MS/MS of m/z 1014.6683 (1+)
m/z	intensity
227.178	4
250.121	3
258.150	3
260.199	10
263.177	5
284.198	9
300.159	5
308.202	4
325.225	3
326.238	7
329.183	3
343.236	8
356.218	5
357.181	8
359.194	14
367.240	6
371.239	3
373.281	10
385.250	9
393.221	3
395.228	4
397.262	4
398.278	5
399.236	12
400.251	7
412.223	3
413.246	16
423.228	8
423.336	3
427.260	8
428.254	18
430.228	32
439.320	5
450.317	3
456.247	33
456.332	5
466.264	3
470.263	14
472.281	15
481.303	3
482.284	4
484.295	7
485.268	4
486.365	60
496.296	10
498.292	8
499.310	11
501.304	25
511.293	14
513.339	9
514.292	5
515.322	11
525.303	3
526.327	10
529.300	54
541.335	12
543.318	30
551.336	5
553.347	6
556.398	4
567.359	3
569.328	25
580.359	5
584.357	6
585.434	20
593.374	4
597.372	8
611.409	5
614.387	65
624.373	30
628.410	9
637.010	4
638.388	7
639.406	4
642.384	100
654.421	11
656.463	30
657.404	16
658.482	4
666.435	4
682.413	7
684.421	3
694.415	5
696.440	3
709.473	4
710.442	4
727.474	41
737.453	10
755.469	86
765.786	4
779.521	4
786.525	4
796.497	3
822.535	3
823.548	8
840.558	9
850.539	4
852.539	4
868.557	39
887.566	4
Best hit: TKEAVLLLK (secure)
PTMs: none | Chemical formula: C47H87N11O13 | Calculated mass: 1013.6485 Da | Error: +12.4 ppm | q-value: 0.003 | Observed mass: 1013.661 Da
Interpreted peaks:
internal-LL	227.178
internal-KE	258.150
y2	260.199
internal-AVL	284.198
internal-EAV	300.159
internal-KEA	329.183
b3	359.194
y3	373.281
b4-H2O	412.223
internal-EAVL	413.246
internal-KEAV	428.254
b4	430.228
y4	486.365
a5	501.304
b5-H2O	511.293
b5	529.300
y5	585.434
a6	614.387
b6-H2O	624.373
b6	642.384
y6	656.463
a7	727.474
b7-H2O	737.453
b7	755.469
a8	840.558
b8-H2O	850.539
b8	868.557

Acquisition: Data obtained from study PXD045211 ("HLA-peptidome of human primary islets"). The sample was sourced from Homo sapiens. Protease digestion: not performed. The experiment used timsTOF SCP as its mass spectrometer.